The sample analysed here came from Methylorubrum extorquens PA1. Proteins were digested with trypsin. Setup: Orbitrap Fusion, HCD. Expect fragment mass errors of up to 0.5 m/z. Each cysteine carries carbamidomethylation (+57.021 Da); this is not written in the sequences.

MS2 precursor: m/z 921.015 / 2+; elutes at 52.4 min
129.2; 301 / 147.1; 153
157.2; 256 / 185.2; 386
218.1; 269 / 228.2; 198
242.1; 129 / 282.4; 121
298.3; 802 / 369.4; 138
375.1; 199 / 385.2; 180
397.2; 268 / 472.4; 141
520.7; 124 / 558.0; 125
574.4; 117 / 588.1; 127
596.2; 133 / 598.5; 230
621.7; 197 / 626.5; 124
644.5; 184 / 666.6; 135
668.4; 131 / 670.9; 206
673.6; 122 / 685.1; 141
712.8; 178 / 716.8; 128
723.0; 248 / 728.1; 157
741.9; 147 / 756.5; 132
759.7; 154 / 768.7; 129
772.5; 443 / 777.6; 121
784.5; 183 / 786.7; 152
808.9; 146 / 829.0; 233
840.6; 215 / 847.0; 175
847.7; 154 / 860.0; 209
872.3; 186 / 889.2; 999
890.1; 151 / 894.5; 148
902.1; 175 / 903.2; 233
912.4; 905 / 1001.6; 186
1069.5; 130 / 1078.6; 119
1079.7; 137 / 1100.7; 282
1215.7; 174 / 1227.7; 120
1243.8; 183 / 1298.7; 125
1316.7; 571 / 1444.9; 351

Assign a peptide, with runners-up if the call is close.
AILVKTDVNCEPLAVAK - very strong, 99%

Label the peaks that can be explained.
y1-H2O+: 129.2
y1+: 147.1
a2+: 157.2
b2+: 185.2
y2+: 218.1
b3+: 298.3
a4+: 369.4
b4+: 397.2
b10++: 558.0
y6+: 598.5
b6+: 626.5
b12++: 670.9
y13++: 723.0
y14++: 772.5
y15++: 829.0
b8+: 840.6
precursor-H2O++: 912.4
y9+: 1001.6
y10+: 1100.7
y11+: 1215.7
b11+: 1243.8
y12-H2O+: 1298.7
y12+: 1316.7
y13+: 1444.9